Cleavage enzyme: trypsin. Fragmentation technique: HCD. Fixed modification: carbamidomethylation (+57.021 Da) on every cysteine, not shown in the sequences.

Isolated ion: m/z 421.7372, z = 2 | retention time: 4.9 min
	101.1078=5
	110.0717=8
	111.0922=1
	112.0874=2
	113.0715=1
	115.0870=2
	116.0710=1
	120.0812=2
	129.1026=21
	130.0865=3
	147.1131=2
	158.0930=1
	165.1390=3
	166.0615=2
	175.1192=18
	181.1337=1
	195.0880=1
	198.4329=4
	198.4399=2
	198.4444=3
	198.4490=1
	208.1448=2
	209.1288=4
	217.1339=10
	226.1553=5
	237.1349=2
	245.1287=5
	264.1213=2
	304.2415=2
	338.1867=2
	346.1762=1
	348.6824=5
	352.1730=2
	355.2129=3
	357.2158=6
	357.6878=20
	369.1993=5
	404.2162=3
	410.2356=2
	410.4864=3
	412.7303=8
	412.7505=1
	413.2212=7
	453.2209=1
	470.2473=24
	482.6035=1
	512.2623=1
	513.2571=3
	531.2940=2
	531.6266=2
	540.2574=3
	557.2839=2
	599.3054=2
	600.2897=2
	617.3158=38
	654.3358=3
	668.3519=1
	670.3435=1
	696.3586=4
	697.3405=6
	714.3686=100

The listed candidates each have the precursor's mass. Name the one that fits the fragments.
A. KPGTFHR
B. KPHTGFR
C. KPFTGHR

The answer is C. Ion matches (b and y): 7 for A, 6 for B and 9 for C.

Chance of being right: 99%
Assignments: a1 (101.1078), H immonium (110.0717), R-NH3 immonium (112.0874), F immonium (120.0812), y1-NH3 (158.0930), y1 (175.1192), internal-GH (195.0880), b2-H2O (208.1448), b2-NH3 (209.1288), internal-PF-CO (217.1339), b2 (226.1553), internal-PF (245.1287), internal-PFT (346.1762), y6-H2O++ (348.6824), y3-NH3 (352.1730), b3-H2O (355.2129), y6++ (357.6878), y3 (369.1993), p-H2O++ (412.7303), p-NH3++ (413.2212), y4-NH3 (453.2209), y4 (470.2473), b5 (531.2940), internal-PFTGH (540.2574), y5-H2O (599.3054), y5-NH3 (600.2897), y5 (617.3158), b6 (668.3519), y6-H2O (696.3586), y6-NH3 (697.3405), y6 (714.3686)